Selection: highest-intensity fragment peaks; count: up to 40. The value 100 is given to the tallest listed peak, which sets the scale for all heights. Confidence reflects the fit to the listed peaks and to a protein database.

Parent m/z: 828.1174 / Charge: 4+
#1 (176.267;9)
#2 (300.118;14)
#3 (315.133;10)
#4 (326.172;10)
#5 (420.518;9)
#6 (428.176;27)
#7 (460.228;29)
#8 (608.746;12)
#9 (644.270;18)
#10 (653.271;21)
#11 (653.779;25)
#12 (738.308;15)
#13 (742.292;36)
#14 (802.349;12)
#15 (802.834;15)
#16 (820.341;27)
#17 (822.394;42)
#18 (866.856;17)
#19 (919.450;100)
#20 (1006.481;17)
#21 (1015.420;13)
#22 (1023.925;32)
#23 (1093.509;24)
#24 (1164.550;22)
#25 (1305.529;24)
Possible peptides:
1) EFHHGPDPTDTAP(+15.99)GEQAQDVASSPPESSFQK (40%)
Assignments: internal P(+15.99)GE = 300.12; internal P(+15.99)GEQ = 428.18; y8++ = 460.23; b11-H2O++ = 608.75; b12-H2O++ = 644.27; b12++ = 653.27; b12++ iso1 = 653.78; b14++ = 738.31; b15++ = 802.83; b7+ = 820.34; y7+ = 822.39; b16++ = 866.86; y8+ = 919.45; y9+ = 1006.48; b19-NH3++ = 1015.42; b19++ = 1023.93; y10+ = 1093.51; y11+ = 1164.55; b12+ = 1305.53

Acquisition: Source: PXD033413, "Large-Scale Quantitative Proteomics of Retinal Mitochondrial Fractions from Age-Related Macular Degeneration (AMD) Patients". Organism: Homo sapiens. Sample details: material: retinal pigment epithelium, organelle-enriched fraction; clinical group: no AMD (Minnesota Grading System stage 1). The protein sample was treated with trypsin for digestion. The instrument was Orbitrap Fusion Lumos.